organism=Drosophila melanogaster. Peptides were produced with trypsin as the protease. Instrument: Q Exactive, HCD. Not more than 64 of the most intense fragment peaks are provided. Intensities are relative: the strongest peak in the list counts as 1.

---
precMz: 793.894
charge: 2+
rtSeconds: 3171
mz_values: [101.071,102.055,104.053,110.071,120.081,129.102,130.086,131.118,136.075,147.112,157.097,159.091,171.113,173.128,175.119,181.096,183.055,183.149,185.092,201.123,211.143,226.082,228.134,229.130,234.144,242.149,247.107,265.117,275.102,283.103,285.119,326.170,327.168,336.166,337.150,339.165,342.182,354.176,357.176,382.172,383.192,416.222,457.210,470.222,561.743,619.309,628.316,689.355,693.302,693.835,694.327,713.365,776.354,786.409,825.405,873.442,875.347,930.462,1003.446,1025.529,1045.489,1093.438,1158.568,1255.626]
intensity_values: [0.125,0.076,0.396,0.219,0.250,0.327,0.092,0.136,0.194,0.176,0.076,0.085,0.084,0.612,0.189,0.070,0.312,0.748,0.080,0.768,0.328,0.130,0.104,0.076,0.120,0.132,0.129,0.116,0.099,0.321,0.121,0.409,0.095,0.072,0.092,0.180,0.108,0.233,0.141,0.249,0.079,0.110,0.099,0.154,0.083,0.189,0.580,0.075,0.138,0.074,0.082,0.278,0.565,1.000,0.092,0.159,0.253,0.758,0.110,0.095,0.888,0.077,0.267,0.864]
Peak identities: 104.05 imm(M); 157.10 internal SP-CO; 173.13 a2; 175.12 y1; 183.15 internal PL-CO; 185.09 internal SP; 201.12 b2; 211.14 internal PL; 326.17 internal PLD; 342.18 internal LMP; 383.19 internal PLDG; 416.22 y4; 457.21 internal MPLD; 470.22 internal PLDGS; 619.31 y13-H2O++; 628.32 y13++; 689.36 y7; 693.84 y14++; 786.41 y8; 873.44 y9; 930.46 y10; 1045.49 y11; 1158.57 y12; 1255.63 y13
Suggested sequence: SLMPLDGSPSSVSGPR
Posterior probability: 99%
Competing matches: none in contention
Mods: none; Elemental formula: C66H111N19O24S; Theoretical neutral mass: 1585.7770 Da; Bonds covered: 10 of 15; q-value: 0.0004; Neutral mass: 1585.773 Da; Residues the ladder does not order: S1-L2, S10-V12, S13-P15